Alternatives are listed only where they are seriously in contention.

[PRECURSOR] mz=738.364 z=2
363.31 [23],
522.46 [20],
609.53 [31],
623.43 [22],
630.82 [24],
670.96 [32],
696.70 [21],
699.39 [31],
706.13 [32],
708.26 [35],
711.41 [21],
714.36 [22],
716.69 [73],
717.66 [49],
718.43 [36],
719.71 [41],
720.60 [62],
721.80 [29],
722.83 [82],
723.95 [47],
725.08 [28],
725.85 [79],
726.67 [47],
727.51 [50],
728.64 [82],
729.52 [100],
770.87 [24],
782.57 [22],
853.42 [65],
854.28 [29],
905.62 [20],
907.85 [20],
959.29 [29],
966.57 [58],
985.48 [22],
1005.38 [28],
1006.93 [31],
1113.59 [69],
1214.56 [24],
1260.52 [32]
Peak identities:
y4	522.46
y5 +T	623.43
b8	853.42
y8-17	985.48
y10 or b11	1214.56
p-18^2	729.52
b8 isotope	854.28
Leading candidate: SSSIVTMM[Oxidation]TFLSR
Est. probability: 0.75
Alternatives: SSSIVTM[Oxidation]MTFLSR, probability 0.10

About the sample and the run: Species in the dataset: Bathymodiolus thermophilus and Bathymodiolus azoricus. Recorded for this sample: material: gill tissue. Digested with trypsin. Expect fragment mass errors of up to 0.5 m/z.